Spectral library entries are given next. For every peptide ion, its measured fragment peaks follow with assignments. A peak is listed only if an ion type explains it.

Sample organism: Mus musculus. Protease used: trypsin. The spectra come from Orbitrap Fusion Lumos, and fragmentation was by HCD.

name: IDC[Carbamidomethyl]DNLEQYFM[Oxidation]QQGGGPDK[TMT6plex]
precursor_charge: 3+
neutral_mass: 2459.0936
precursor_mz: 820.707
mz_values: [759.419, 376.276, 588.355, 702.398, 230.170, 645.376, 120.081, 870.452, 491.302, 618.218, 136.076, 276.065, 887.477, 294.681, 390.108, 276.101, 998.508, 601.192, 240.098, 391.091, 1015.536, 295.111, 133.043, 505.135, 503.192, 988.402, 230.077, 731.303, 423.170, 458.172, 343.161, 212.103, 869.465, 258.108, 229.118, 499.267, 201.123, 504.176, 213.087, 257.124, 714.281, 1098.572, 843.325, 435.237, 283.144, 439.197, 228.134, 590.224, 1151.462, 200.139, 389.149, 264.134, 243.134, 292.129, 311.139, 972.376, 971.381, 323.192, 486.165, 600.208, 371.193]
intensity_values: [100, 75, 48, 38, 33, 30, 22, 22, 20, 20, 19, 18, 16, 16, 13, 13, 12, 10, 10, 10, 9, 9, 8, 7, 7, 7, 6, 6, 6, 6, 5, 5, 5, 5, 5, 5, 4, 4, 4, 4, 4, 4, 4, 4, 3, 3, 3, 3, 3, 3, 3, 3, 3, 3, 3, 3, 3, 3, 3, 3, 3]
annotation: ["y(6)", "y(1)", "y(3)", "y(5)", "cleaved tag", "y(4)", "immonium F", "y(7)-NH3", "y(2)", "b(5)", "immonium Y", "internal-DC[Carbamidomethyl]", "y(7)", "y(3)^2", "internal-C[Carbamidomethyl]DN", "internal-M[Oxidation]Q", "y(8)-NH3", "b(5)-NH3", "internal-EQ-H2O", "internal-DC[Carbamidomethyl]D", "y(8)", "internal-FM[Oxidation]", "immonium C(cam)", "internal-DC[Carbamidomethyl]DN", "internal-C[Carbamidomethyl]DNL", "b(8)", "internal-DN", "b(6)", "internal-FM[Oxidation]Q", "internal-YFM[Oxidation]", "internal-DNL", "internal-GGP", "y(7)-H2O", "internal-EQ", "b(2)", "y(8)-H2O^2", "a(2)", "b(4)", "internal-PD", "internal-QQ", "b(6)-NH3", "y(9)-CH4SO", "b(7)-NH3", "y(7)-H2O^2", "internal-YF-CO", "internal-QYF", "internal-NL", "a(5)", "b(9)", "internal-NL-CO", "b(3)", "internal-QY-CO", "internal-LE", "internal-QY", "internal-YF", "b(8)-NH3 iso1", "b(8)-NH3", "y(4)^2", "b(4)-H2O", "b(5)-H2O", "internal-LEQ"]
Probability correct: 99%

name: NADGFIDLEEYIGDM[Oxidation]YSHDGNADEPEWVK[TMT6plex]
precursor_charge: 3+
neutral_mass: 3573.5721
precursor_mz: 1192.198
mz_values: [887.518, 376.275, 661.423, 475.344, 1016.560, 120.081, 186.087, 1373.688, 230.170, 1489.720, 320.124, 1131.588, 477.209, 158.092, 1488.715, 358.136, 1202.626, 999.552, 488.177, 998.551, 169.060, 341.109, 505.204, 283.103, 229.118, 301.114, 259.092, 487.202, 1625.777, 227.102, 1065.982, 813.391, 790.466, 340.125, 1713.817, 244.092, 413.182, 1316.667, 358.161, 136.075, 201.123, 253.093, 433.208, 1712.811, 284.087, 243.134, 391.161, 857.405, 320.091, 1097.979, 225.098, 618.287, 856.906]
intensity_values: [100, 78, 39, 37, 34, 29, 28, 22, 20, 17, 17, 16, 15, 14, 13, 13, 13, 13, 12, 12, 12, 11, 11, 10, 10, 10, 9, 9, 8, 8, 8, 8, 8, 8, 7, 7, 6, 6, 6, 6, 6, 6, 5, 5, 5, 5, 5, 5, 5, 5, 5, 4, 4]
annotation: ["y(5)", "y(1)", "y(3)", "y(2)", "y(6)", "immonium F", "b(2)", "y(10)", "cleaved tag", "y(11) iso1", "internal-DGF", "y(7)", "a(5)", "a(2)", "y(11)", "b(4)", "y(8)", "y(6)-H2O iso1", "b(5)-NH3", "y(6)-H2O", "b(2)-NH3", "b(4)-NH3", "b(5)", "b(3)-H2O", "internal-ID", "b(3)", "internal-EE", "internal-DLEE", "y(12)", "internal-EP", "y(17)-CH4SO^2", "y(12)^2", "y(4)", "b(4)-H2O", "y(13) iso1", "internal-ADG", "internal-PEW", "y(9)", "internal-DLE", "immonium Y", "internal-ID-CO", "internal-HD", "internal-DGFI", "y(13)", "b(3)-NH3", "internal-LE", "internal-ADGF", "y(13)^2 iso1", "internal-GDM[Oxidation]", "y(17)^2", "internal-SH", "b(6)", "y(13)^2"]
Probability correct: 99%